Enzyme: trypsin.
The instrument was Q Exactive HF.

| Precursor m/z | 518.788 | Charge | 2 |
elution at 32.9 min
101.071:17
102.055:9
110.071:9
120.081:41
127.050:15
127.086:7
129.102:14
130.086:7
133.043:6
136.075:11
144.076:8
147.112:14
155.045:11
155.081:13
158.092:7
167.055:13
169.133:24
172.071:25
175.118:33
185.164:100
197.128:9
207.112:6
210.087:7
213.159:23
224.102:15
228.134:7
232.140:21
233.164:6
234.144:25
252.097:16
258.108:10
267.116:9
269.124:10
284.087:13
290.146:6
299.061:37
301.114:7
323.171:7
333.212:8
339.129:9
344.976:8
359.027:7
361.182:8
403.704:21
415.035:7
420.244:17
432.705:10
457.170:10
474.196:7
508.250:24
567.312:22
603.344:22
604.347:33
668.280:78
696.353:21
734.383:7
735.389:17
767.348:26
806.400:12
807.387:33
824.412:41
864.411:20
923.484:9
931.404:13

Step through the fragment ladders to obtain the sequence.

The precursor, m/z 518.788 with charge state 2+, has neutral mass 1035.561 Da.

y ions: C-terminus first, starting mass water plus a proton (19.018):
y1 147.112: +128.094 = K
y2 234.144: +87.032 = S
y3 333.212: +99.068 = V
y4 420.244: +87.032 = S
y5 567.312: +147.068 = F
y6 696.353: +129.041 = E
y7 824.412: +128.059 = Q
y8 923.484: +99.072 = V
Taking the last y ion from MH+ leaves 113.08 = L/I

Result: LVQEFSVSK, 1035.560 Da (calculated). The steps do not tell L from I, so the letters chosen there are not shown by the ladders.

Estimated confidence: firm
Interpreted peaks: [(101.071, "immonium Q"), (102.055, "immonium E"), (120.081, "immonium F"), (129.102, "y1-H2O"), (130.086, "y1-NH3"), (147.112, "y1"), (185.164, "a2"), (213.159, "b2"), (234.144, "y2"), (333.212, "y3"), (403.704, "y7-H2O^2+"), (420.244, "y4"), (567.312, "y5"), (696.353, "y6"), (806.400, "y7-H2O"), (807.387, "y7-NH3"), (824.412, "y7"), (923.484, "y8")]